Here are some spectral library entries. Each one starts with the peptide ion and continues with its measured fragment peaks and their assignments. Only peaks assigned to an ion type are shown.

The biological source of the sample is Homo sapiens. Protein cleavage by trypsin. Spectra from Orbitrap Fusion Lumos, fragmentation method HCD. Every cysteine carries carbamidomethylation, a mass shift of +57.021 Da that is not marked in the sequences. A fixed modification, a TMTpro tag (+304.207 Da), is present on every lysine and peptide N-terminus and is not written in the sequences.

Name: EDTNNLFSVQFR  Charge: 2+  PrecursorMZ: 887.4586
120.081; 46 (immonium F) | 158.092; 65 (y1-NH3) | 175.119; 241 (y1)
305.161; 75 (y2-NH3) | 305.214; 56 (tag ion) | 322.188; 53 (y2)
406.262; 74 (a1) | 433.220; 58 (y3-NH3) | 434.257; 251 (b1)
450.246; 100 (y3) | 549.285; 367 (b2) | 549.315; 59 (y4)
636.347; 142 (y5) | 650.331; 50 (b3) | 764.375; 118 (b4)
783.415; 124 (y6) | 878.416; 211 (b5) | 878.460; 109 (prec-H2O++)
878.947; 255 (prec-NH3++) | 896.499; 133 (y7) | 963.508; 53 (a6)
991.502; 264 (b6) | 993.515; 63 (y8-NH3) | 1010.542; 126 (y8)
1107.558; 46 (y9-NH3) | 1110.578; 47 (a7) | 1124.585; 148 (y9)
1138.572; 159 (b7) | 1207.597; 95 (b8-H2O) | 1225.631; 999 (y10)
1306.659; 95 (b9-H2O) | 1323.636; 59 (y11-NH3) | 1324.664; 79 (b9)
1340.659; 425 (y11) | 1452.730; 82 (b10)
Assignment confidence: 99%